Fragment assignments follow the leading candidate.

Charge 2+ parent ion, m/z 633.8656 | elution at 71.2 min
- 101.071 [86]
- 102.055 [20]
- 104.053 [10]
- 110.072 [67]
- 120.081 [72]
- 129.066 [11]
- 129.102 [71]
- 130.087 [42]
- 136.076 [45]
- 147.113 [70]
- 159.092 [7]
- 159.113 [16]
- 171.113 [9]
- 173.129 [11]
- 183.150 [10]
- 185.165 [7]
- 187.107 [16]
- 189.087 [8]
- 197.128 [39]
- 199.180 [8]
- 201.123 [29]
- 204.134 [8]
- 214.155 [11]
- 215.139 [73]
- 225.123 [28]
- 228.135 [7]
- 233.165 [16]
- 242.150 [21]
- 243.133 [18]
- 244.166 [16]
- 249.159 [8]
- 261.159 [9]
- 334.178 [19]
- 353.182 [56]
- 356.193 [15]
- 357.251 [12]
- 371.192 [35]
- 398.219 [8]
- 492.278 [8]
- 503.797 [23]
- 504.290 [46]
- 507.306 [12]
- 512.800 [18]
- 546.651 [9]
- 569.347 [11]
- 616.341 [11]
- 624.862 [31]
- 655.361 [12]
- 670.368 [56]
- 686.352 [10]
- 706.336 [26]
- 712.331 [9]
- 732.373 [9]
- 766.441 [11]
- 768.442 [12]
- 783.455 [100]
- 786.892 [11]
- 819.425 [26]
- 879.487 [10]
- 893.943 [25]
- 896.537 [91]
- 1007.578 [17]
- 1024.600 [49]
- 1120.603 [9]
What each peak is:
  783.455 y6+
  896.537 y7+
  101.071 immonium Q
  215.139 a2+
  120.081 immonium F
  129.102 y1-H2O+
  147.113 y1+
  670.368 y5+
  353.182 b3-H2O+
  1024.600 y8+
  504.290 y8-NH3++
  136.076 immonium Y
  130.087 y1-NH3+
  371.192 b3+
  624.862 prec-H2O++
  225.123 b2-H2O+
  242.150 LQ internal
  102.055 a1+
  334.178 y3-NH3+
  243.133 b2+
  512.800 y8++
  1007.578 y8-NH3+
  507.306 y4+
  569.347 y9++
  214.155 LQ-CO internal
  1120.603 b9+
Assignment: ELQILYRGFK - firm
Modifications: none
Elemental formula: C60H95N15O15
Precursor mass error: +2.7 ppm
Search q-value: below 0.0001
Protein match: Kv channel-interacting protein 4 (Kcnip4, Q6PHZ8)
Position in protein: 86-95
Taxon: Mus musculus
Observed mass: 1265.717 Da

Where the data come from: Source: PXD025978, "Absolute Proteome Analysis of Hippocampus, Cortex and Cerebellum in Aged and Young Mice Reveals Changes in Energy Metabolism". In terms of species, the sample is from Mus musculus. The sample: strain: C57BL/10J; extract: SDS lysate, MED FASP LysC and trypsin digest. The digest was prepared with trypsin. Setup: Q Exactive HF, HCD.